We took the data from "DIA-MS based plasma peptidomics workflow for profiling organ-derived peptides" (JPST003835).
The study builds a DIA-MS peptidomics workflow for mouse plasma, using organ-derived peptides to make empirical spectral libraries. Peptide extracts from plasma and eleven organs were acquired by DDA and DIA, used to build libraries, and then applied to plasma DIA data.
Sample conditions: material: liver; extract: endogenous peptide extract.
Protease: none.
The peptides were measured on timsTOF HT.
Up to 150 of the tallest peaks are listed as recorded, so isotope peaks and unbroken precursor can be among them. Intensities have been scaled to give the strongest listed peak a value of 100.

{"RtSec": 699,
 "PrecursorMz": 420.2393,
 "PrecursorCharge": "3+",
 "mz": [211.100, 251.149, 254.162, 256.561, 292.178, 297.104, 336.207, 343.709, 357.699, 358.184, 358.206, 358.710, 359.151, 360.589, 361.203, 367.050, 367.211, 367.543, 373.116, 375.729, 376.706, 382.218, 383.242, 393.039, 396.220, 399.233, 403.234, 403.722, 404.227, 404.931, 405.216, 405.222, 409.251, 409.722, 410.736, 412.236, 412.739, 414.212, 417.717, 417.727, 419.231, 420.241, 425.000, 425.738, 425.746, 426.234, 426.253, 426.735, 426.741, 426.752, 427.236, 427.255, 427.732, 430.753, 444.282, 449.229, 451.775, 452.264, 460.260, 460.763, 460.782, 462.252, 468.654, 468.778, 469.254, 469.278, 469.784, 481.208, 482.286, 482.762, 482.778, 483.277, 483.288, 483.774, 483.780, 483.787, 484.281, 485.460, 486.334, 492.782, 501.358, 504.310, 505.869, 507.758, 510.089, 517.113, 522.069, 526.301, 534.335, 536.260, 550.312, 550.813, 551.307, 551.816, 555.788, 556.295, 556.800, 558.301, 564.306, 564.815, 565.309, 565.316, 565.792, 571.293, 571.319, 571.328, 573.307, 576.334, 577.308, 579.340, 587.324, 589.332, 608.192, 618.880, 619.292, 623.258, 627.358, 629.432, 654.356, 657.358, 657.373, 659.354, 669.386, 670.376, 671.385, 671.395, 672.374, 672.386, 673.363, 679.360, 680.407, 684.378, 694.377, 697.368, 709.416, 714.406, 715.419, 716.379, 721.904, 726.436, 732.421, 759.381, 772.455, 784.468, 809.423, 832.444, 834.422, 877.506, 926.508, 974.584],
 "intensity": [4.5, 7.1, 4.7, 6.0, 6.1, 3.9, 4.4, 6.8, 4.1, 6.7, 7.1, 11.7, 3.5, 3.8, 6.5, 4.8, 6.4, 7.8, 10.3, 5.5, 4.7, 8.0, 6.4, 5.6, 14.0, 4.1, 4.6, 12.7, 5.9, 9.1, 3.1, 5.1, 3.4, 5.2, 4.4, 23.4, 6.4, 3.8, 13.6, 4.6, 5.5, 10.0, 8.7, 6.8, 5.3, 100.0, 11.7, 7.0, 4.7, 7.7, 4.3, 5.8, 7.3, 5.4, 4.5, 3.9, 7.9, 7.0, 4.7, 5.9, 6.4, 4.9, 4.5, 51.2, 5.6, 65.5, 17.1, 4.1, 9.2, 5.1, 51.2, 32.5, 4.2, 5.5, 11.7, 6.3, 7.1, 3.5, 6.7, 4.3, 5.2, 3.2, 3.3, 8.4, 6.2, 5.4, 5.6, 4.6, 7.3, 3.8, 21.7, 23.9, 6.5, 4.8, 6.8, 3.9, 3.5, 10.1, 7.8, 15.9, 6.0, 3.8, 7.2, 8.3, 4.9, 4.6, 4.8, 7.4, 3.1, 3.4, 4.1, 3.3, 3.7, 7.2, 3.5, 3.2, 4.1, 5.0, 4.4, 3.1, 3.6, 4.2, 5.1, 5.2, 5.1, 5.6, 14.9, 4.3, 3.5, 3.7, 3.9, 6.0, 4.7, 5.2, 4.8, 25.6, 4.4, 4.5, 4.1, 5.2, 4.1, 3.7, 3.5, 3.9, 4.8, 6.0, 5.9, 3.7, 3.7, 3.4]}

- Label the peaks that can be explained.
  y6+ (772.46); b6+ (558.30); b7+ +R (714.41); b7++ (357.70); b8++ +H (426.23); b9++ +L (482.78); b10++ +Y (564.31); y5-NH3+ (684.38); b5-H2O+ (469.25); b7-NH3+ (697.37); b8-NH3+ (834.42); b8-NH3++ (417.72); b10-NH3++ (555.79); precursor+++ (420.24); internal HLY (414.21); b8++ 13C (426.74); b8++ 13C2 (427.24); b9++ 13C (483.28); b9++ 13C2 (483.77); b9++ 13C2 (483.78); b9++ 13C3 (484.28); b10-NH3++ 13C (556.30); b10-NH3++ 13C2 (556.80)

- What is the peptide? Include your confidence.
  1. RAASTARHLYL - 0.90

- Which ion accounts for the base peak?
  It is b8++ at m/z 426.234: the first 8 residues (RAASTARH), charge 2+.